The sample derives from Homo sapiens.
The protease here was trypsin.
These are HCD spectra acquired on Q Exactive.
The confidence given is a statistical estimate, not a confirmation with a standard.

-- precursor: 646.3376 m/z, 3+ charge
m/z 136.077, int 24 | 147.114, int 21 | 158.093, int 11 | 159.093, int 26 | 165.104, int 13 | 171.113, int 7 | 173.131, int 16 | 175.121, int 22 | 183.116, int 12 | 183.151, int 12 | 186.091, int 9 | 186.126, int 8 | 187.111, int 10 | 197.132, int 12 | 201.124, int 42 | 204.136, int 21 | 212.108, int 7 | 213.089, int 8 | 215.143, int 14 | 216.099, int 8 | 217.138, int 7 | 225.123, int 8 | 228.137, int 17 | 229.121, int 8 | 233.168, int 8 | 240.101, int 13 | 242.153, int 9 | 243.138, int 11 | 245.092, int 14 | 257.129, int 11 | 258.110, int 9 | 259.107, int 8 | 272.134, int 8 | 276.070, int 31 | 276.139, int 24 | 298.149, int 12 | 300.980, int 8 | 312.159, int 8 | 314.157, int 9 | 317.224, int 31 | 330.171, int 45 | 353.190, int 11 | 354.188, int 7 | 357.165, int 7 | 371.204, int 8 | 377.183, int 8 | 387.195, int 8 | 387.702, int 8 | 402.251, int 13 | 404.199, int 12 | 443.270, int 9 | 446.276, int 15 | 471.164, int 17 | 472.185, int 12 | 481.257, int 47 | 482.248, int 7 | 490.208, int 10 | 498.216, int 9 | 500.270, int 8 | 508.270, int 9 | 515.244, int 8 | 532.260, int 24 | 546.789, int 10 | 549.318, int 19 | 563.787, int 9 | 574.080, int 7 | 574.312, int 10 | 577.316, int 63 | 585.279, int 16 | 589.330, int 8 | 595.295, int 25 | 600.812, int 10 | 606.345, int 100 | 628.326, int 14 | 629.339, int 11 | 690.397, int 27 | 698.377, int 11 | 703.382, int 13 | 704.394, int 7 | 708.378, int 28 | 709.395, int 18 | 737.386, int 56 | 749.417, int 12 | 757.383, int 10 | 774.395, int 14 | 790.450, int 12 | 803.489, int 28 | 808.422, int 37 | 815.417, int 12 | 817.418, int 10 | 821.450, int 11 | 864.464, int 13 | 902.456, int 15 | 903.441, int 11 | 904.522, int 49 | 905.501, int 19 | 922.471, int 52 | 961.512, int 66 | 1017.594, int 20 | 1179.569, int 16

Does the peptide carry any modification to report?
Modifications to report: none.

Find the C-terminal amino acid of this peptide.
R, arginine.

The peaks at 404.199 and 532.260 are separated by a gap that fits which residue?
The interval measures 128.061 and matches glutamine (Q), residue mass 128.059.

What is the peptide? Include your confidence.
FQQQLEQLNAMGFLNR (99%)

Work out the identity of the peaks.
{"606.345": "y5", "737.386": "y6", "922.471": "y8", "808.422": "y7", "276.139": "b2", "532.260": "b4", "175.121": "y1", "549.318": "y4", "902.456": "b7", "774.395": "b6", "703.382": "y12^2", "402.251": "y3", "404.199": "b3", "158.093": "y1-17"}